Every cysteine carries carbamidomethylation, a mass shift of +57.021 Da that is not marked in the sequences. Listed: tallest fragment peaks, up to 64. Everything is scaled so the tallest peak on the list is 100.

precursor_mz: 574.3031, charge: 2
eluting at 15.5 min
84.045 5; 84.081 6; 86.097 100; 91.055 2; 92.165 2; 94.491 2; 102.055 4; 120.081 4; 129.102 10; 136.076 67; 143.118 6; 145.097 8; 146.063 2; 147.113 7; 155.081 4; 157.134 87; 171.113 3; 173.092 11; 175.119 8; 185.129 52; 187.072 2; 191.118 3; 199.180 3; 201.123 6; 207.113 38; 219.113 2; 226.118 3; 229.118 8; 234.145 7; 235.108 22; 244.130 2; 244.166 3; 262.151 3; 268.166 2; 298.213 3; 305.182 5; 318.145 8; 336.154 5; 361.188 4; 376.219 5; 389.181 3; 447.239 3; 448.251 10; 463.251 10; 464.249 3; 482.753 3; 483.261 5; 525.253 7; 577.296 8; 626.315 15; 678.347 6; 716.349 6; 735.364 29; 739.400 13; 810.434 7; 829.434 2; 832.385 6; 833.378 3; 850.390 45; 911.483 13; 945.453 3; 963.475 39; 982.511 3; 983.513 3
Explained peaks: y1 (175.119); y2 (262.151); y4 (448.251); y5 (577.296); y6 (678.347); y7 (735.364); y8 (850.390); y9 (963.475); b2 (185.129); b3 (298.213); y8-H2O (832.385); a2 (157.134); internal ID-CO (201.123); internal ID (229.118); imm(E-H2O) (84.045); imm(L/I) (86.097); imm(E) (102.055)
Top hit: AIIDGTESVSR 0.99
Elemental formula: C47H82N14O19 | Monoisotopic mass: 1146.5881 Da | Share of listed intensity explained: 54% | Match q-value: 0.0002 | Protein match: Receptor-type tyrosine-protein phosphatase zeta (Ptprz1, B9EKR1) | Protein's organism: Mus musculus | Observed mass: 1146.592 Da | Order not fixed by the main ion series: A1-I2, S8-V9
Likely also present: YATALYSAASK/2 at m/z 573.30, with y1 (147.113); y2 (234.145); b2 (235.108); y3 (305.182); b3 (336.154); y4 (376.219); y5 (463.251); y6 (626.315); y7 (739.400); y8 (810.434); y9 (911.483)

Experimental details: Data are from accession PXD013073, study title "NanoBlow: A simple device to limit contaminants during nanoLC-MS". Species of origin: Mus musculus. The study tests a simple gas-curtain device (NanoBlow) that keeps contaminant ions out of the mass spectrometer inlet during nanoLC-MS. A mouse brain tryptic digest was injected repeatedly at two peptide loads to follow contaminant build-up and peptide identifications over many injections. Peptides were produced with trypsin as the protease. Spectra were recorded on Q Exactive using HCD fragmentation.